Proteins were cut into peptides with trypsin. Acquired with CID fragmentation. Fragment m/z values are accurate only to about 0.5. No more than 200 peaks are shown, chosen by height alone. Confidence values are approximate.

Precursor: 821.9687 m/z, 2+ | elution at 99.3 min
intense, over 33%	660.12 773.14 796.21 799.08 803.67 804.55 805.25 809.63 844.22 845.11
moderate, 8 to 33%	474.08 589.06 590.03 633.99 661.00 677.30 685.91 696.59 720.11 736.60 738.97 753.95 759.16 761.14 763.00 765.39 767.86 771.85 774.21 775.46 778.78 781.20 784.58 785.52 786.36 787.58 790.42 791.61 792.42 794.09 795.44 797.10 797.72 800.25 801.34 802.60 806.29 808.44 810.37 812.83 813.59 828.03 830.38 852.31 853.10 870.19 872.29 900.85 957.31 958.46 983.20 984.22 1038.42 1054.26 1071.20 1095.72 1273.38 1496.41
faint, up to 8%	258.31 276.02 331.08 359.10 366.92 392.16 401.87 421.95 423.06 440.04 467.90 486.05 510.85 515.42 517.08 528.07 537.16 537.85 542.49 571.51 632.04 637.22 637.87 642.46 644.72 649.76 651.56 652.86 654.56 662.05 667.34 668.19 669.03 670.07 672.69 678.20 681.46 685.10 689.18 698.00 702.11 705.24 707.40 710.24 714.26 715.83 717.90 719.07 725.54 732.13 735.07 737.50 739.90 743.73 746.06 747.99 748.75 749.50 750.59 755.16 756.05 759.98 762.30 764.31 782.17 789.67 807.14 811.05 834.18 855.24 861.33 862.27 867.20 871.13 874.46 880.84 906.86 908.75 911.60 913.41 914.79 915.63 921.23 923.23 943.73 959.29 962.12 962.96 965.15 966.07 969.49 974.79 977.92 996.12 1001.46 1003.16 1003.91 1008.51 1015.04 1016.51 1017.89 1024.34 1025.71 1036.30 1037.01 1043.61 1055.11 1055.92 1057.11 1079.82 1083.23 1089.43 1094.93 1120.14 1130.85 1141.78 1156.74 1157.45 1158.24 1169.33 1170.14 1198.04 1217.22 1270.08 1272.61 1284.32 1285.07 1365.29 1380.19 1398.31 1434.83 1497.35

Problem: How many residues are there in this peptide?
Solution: 16 residues.

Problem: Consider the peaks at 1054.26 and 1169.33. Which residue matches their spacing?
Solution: A difference of 115.07 is observed; it matches aspartate (D), residue mass 115.03.

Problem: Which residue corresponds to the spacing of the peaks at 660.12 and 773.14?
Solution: The residue mass of leucine or isoleucine (L/I) is 113.08, which matches the gap of 113.02.

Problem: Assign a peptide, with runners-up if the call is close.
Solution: {"VGTLDSLLALADDLVK": 0.99}

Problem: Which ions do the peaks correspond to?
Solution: 359.10 y3, 474.08 y4, 486.05 b5, 589.06 y5, 590.03 y5 M+1, 660.12 y6, 661.00 y6 M+1, 773.14 y7, 781.20 b8-H2O, 782.17 b8-H2O M+1, 812.83 precursor-H2O++, 844.22 y8, 852.31 b9-H2O, 870.19 b9, 871.13 b9 M+1, 957.31 y9, 1054.26 b11, 1055.11 b11 M+1, 1157.45 y11, 1169.33 b12, 1170.14 b12 M+1